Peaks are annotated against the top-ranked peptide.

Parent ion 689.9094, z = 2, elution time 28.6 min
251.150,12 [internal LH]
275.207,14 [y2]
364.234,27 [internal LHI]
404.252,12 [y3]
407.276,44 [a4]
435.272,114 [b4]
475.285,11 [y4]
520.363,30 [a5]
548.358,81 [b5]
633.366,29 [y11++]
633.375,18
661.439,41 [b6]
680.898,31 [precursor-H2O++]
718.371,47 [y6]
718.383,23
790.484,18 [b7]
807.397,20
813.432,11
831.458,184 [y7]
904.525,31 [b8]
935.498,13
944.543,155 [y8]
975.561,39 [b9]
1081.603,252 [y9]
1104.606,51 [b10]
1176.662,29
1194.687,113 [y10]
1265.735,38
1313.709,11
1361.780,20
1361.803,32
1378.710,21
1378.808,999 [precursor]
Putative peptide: IALHIIENAEKK 0.99
Modifications: none | Molecular formula: C62H107N17O18 | Monoisotopic mass: 1377.7980 Da | Precursor mass error: +4.5 ppm | Bond coverage: 10 of 11 | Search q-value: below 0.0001 | Precursor neutral mass: 1377.804 Da

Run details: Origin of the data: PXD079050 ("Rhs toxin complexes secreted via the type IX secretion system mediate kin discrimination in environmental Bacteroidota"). Origin (species): Chryseobacterium nematophagum. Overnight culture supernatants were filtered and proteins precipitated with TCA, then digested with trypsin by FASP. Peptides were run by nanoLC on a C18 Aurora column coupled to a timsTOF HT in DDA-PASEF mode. Experimental condition: material: culture supernatant (secreted proteins); time: overnight culture; extract: TCA precipitation. Digestion protease: trypsin. For these measurements the instrument was timsTOF HT.